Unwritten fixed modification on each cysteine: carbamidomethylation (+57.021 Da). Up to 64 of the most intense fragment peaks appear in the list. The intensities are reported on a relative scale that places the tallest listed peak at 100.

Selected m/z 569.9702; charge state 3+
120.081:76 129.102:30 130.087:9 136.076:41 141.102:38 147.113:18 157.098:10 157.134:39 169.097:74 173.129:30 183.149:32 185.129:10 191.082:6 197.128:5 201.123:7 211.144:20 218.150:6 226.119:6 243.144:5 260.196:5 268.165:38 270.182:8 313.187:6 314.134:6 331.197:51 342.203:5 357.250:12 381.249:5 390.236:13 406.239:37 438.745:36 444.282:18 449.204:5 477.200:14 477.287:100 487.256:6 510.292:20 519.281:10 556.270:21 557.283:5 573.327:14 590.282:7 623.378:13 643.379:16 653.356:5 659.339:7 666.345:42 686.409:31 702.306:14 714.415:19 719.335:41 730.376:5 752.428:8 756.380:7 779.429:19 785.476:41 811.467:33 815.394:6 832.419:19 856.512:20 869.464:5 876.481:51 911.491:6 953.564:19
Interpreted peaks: 147.11 y1 +K | 218.15 y2 +A | 390.24 y4 +TA | 519.28 y5 +E | 666.35 y6 +F | 779.43 y7 +L | 876.48 y8 +P | 438.75 y8^2+ | 243.14 b2 +KN | 556.27 b5 +PSE | 719.34 b6 +Y | 832.42 b7 +L | 129.10 y1-H2O | 130.09 y1-NH3 | 201.12 y2-NH3 | 226.12 b2-NH3 | 702.31 b6-NH3 | 815.39 b7-NH3 | 314.13 int PSE | 449.20 int FETA | 477.20 int PSEY | 487.26 int PLFE | 590.28 int PSEYL | 659.34 int PLFETA | 120.08 immonium F | 136.08 immonium Y
Best hit: KNPSEYLPLFETAAK
Confidence: firm
Molecular formula: C79H122N18O24
Calculated monoisotopic mass: 1706.8879 Da
Error: +0.5 ppm
Share of listed intensity explained: 39%
Cleavages seen: 10 of 14
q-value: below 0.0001
Protein match: DNA replication licensing factor MCM5 (NEMVEDRAFT_v1g238608, A7RIT1)
Location: 86-100
Organism: Nematostella vectensis
Neutral mass: 1706.889 Da
Order not fixed by the main ion series: K1-N2, P3-E5, T12-A13
Another precursor seems to contribute: VPVASVAAGFPAGQTPLK (3+), giving 197.13 b2 | 260.20 y2 | 357.25 y3 | 643.38 y6 | 714.42 y7 | 752.43 b9 | 811.47 y8

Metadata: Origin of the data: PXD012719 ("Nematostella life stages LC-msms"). Organism: Nematostella vectensis. Protein cleavage by trypsin. How were the spectra acquired? On Q Exactive, using HCD.